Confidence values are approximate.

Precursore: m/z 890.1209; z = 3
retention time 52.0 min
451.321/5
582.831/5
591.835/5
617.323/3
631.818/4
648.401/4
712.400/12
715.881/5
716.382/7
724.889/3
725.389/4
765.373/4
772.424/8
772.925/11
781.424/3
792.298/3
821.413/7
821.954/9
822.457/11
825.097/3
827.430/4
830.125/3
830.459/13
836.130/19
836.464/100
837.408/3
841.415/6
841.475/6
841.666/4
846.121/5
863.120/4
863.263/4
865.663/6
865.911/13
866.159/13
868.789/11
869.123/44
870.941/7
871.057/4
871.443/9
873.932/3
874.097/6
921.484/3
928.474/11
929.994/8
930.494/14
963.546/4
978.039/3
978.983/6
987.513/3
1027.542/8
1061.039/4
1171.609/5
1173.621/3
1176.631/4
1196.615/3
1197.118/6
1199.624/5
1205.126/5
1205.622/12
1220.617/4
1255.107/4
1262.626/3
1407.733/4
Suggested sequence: [TMTpro]-ENS[Phospho]K[TMTpro]DEHIVTDNM[Oxidation]K[TMTpro] [99%]
Mods: a TMTpro tag on the N-terminus, phosphorylation on S3, a TMTpro tag on K4, oxidation on M13 and a TMTpro tag on K14
Chemical formula: C91[13C]21H186N23[15N]6O40PS
Calculated mass: 2667.3397 Da
Explained intensity: 35%
Bonds covered: 7 of 13
From protein: tRNA (guanine-N(7)-)-methyltransferase (PF3D7_1127300, Q8II90)
Protein positions: 60-73
Species: Plasmodium falciparum
Neutral mass: 2667.341 Da
Fragment assignments:
451.32: y1 +K[TMTpro]
712.40: y3 +NM[Oxidation]
827.43: y4 +D
928.47: y5 +T
1027.54: y6 +V
1061.04: y12²⁺
1262.63: b5
631.82: b5²⁺
821.41: b8²⁺ +EHI
870.94: b9²⁺ +V
978.98: b11²⁺ +TD
648.40: y3-CH4SO
963.55: y6-CH4SO
617.32: b3-H3PO4
582.83: b5-H3PO4²⁺
715.88: b7-H3PO4²⁺
772.42: b8-H3PO4²⁺
821.95: b9-H3PO4²⁺
929.99: b11-H3PO4²⁺
868.79: precursor-CH4SO³⁺
716.38: b7-H3PO4²⁺ isotope
772.93: b8-H3PO4²⁺ isotope
822.46: b9-H3PO4²⁺ isotope
871.44: b9²⁺ isotope
930.49: b11-H3PO4²⁺ isotope

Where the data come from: Species: Plasmodium falciparum 3D7. Sample details: strain: 3D7; material: schizonts; treatment: compound 2 for 2 h then washout for 15 min; extract: phosphopeptides (SMOAC TiO2 and Fe-NTA), high pH reversed-phase fraction; tmt mix: PKG-GFP control, pkg T695A and pkg T695E lines (rapamycin treated), 3 biological x 2 technical replicates; fraction: 4. The digestion used trypsin. Acquisition: CID on Orbitrap Eclipse.